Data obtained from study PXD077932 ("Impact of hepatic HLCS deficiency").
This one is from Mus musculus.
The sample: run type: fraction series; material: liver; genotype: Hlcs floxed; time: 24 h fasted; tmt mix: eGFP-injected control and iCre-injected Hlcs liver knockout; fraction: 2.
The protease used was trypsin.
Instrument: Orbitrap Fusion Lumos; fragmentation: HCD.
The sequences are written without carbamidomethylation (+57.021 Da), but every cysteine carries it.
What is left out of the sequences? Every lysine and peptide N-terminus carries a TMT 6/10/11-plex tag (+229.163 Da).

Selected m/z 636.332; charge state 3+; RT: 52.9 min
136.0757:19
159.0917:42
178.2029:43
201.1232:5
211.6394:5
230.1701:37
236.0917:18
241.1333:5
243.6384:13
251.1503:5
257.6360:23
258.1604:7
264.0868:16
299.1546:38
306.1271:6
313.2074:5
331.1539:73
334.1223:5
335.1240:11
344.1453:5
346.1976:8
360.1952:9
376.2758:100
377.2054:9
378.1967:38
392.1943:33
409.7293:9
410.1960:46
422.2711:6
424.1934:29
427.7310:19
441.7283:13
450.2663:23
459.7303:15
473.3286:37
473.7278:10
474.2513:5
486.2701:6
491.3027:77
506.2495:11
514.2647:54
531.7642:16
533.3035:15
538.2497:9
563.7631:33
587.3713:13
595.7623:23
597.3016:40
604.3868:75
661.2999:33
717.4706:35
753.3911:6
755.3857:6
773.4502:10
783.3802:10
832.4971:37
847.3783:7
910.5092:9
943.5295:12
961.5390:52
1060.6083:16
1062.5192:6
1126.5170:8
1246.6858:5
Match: M[+15.9949]HM[+15.9949]WVEDLLDK, 0.99
Monoisotopic mass: 1905.9734 Da; Intensity explained: 61%; Bonds covered: 10 of 10; Source protein: Prenylcysteine oxidase 1 (Pcyox1, Q9CQF9); Position in protein: 152-162; Species: Mus musculus; Observed mass: 1905.974 Da; Order taken from the database: none
Peak labels:
136.0757:19 [unknown]
159.0917:42 [Imm-W]
178.2029:43 [unknown]
201.1232:5 [unknown]
211.6394:5 [unknown]
230.1701:37 [cleaved tag]
236.0917:18 [unknown]
241.1333:5 [unknown]
243.6384:13 [unknown]
251.1503:5 [unknown]
257.6360:23 [b2^2+]
258.1604:7 [unknown]
264.0868:16 [unknown]
299.1546:38 [unknown]
306.1271:6 [internal M[+15.9949]W-CO]
313.2074:5 [unknown]
331.1539:73 [b3^2+]
334.1223:5 [internal M[+15.9949]W]
335.1240:11 [unknown]
344.1453:5 [internal VED]
346.1976:8 [unknown]
360.1952:9 [unknown]
376.2758:100 [y1]
377.2054:9 [b1]
378.1967:38 [unknown]
392.1943:33 [unknown]
409.7293:9 [unknown]
410.1960:46 [unknown]
422.2711:6 [unknown]
424.1934:29 [b4^2+]
427.7310:19 [unknown]
441.7283:13 [unknown]
450.2663:23 [b2-CH4SO]
459.7303:15 [unknown]
473.3286:37 [unknown]
473.7278:10 [b5^2+]
474.2513:5 [unknown]
486.2701:6 [a2]
491.3027:77 [y2]
506.2495:11 [unknown]
514.2647:54 [b2]
531.7642:16 [unknown]
533.3035:15 [unknown]
538.2497:9 [b6^2+]
563.7631:33 [unknown]
587.3713:13 [unknown]
595.7623:23 [b7^2+]
597.3016:40 [b3-CH4SO]
604.3868:75 [y3]
661.2999:33 [b3]
717.4706:35 [y4]
753.3911:6 [unknown]
755.3857:6 [unknown]
773.4502:10 [unknown]
783.3802:10 [b4-CH4SO]
832.4971:37 [y5]
847.3783:7 [b4]
910.5092:9 [unknown]
943.5295:12 [y6-H2O]
961.5390:52 [y6]
1060.6083:16 [y7]
1062.5192:6 [unknown]
1126.5170:8 [b7-CH4SO]
1246.6858:5 [y8]